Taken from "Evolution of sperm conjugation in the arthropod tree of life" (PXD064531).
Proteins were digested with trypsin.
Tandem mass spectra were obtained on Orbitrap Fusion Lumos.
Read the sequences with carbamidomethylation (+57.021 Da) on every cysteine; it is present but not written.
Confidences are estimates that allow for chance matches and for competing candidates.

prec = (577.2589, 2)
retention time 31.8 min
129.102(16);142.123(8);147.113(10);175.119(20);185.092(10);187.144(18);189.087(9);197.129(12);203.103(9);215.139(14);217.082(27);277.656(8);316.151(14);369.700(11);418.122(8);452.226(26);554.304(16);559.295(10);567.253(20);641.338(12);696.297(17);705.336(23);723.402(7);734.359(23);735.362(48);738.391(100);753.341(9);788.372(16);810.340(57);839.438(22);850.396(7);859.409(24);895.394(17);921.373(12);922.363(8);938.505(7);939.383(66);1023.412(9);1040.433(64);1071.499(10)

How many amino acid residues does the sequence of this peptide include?
The peptide has 9 residues.

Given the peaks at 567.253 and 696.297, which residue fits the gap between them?
The distance between the peaks is 129.044, which fits the residue mass of glutamate (E), 129.043.

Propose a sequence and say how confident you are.
ITENEDNYR [99%]

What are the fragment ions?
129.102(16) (?);142.123(8) (?);147.113(10) (?);175.119(20) (y1);185.092(10) (?);187.144(18) (a2);189.087(9) (?);197.129(12) (b2-H2O);203.103(9) (?);215.139(14) (b2);217.082(27) (?);277.656(8) (?);316.151(14) (?);369.700(11) (?);418.122(8) (?);452.226(26) (y3);554.304(16) (?);559.295(10) (?);567.253(20) (y4);641.338(12) (?);696.297(17) (y5);705.336(23) (?);723.402(7) (?);734.359(23) (?);735.362(48) (?);738.391(100) (?);753.341(9) (?);788.372(16) (?);810.340(57) (y6);839.438(22) (?);850.396(7) (?);859.409(24) (?);895.394(17) (?);921.373(12) (y7-H2O);922.363(8) (y7-NH3);938.505(7) (?);939.383(66) (y7);1023.412(9) (y8-NH3);1040.433(64) (y8);1071.499(10) (?)